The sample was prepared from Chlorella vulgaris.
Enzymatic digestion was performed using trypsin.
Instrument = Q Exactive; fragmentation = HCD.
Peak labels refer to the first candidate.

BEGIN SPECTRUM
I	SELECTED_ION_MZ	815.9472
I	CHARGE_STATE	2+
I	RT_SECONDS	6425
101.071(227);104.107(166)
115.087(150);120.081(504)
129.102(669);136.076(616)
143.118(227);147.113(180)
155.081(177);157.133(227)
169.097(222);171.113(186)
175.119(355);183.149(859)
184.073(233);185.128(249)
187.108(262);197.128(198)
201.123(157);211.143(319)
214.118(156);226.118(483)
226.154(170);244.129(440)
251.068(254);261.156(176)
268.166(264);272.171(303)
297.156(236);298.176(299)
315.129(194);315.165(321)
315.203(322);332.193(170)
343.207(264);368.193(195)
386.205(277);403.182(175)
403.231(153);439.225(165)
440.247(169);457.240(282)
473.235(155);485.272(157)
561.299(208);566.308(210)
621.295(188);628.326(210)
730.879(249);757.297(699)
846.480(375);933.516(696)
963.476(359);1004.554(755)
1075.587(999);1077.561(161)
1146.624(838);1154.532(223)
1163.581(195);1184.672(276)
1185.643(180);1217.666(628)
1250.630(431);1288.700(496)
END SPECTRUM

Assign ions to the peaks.
175.12 y1, 272.17 y2, 343.21 y3, 846.48 y8, 933.52 y9, 1004.55 y10, 1075.59 y11, 1146.62 y12, 1217.67 y13, 187.11 b2, 244.13 b3, 485.27 b6, 1288.70 b15, 169.10 b2-H2O, 226.12 b3-H2O, 214.12 internal AAA, 268.17 internal VAP, 315.17 internal SGVA, 120.08 imm(F)

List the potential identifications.
VSGVAAAAASGFSLVAPR (confidence 0.99)

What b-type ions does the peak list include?
b2, b3, b6 and b15.

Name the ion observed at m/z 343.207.
The ion y3 gives the peak at m/z 343.207; it corresponds to the last 3 residues (APR), charge 1+.

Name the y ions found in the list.
y1, y2, y3, y8, y9, y10, y11, y12 and y13.

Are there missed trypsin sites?
None.